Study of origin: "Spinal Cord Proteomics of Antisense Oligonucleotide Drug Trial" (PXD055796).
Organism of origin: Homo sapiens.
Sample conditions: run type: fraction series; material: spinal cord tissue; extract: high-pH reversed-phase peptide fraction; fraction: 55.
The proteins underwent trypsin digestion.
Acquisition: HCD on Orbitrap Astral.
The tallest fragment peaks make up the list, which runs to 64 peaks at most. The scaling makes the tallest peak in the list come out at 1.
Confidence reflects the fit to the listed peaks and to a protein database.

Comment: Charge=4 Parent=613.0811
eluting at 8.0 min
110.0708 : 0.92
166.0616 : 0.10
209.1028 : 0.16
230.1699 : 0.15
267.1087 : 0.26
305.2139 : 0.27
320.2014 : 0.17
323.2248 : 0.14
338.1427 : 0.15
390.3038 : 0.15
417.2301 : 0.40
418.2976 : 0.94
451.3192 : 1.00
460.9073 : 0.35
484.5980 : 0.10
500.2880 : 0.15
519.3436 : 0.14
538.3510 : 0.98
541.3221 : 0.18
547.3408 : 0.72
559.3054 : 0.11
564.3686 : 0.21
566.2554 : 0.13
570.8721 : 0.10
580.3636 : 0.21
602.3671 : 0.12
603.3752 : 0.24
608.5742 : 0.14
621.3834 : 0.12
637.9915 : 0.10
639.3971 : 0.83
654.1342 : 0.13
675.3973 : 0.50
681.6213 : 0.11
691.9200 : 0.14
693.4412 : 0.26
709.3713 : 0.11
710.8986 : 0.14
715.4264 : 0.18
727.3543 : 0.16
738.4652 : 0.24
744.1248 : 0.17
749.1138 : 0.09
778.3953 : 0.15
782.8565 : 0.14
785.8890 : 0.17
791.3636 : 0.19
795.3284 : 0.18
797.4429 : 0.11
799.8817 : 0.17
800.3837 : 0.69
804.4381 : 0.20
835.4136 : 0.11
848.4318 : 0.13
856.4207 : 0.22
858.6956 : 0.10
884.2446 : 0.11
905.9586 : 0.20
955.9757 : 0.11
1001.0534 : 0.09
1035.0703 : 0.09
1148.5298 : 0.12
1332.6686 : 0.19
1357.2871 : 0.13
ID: [TMTpro]-LEQENDDLAHELVTSK[TMTpro] - near certain
Molecular formula: C93[13C]14H175N23[15N]4O37
Monoisotopic mass: 2448.2993 Da
Error: -1.6 ppm
Bond coverage: 11 of 15
Observed mass: 2448.295 Da
Order not fixed by the main ion series: N5-D7, L8-A9, H10-E11
Annotation: y1+ +K[TMTpro] (451.32); y2+ +S (538.35); y3+ +T (639.40); y3++ (320.20); y4+ +V (738.47); b1+ +[TMTpro]-L (418.30); b2+ +E (547.34); b3+ +Q (675.40); b4+ +E (804.44); b7+ +NDD (1148.53); b9+ +LA (1332.67); b11++ +HE (799.88); b12++ +L (856.42); b13++ +V (905.96); y3-H2O+ (621.38); b11-NH3++ (791.36); a1+ (390.30); a2+ (519.34); precursor-H2O++++ (608.57); int AH (209.10); int HE (267.11); int AHE (338.14); immonium H (110.07); intact tag (305.21)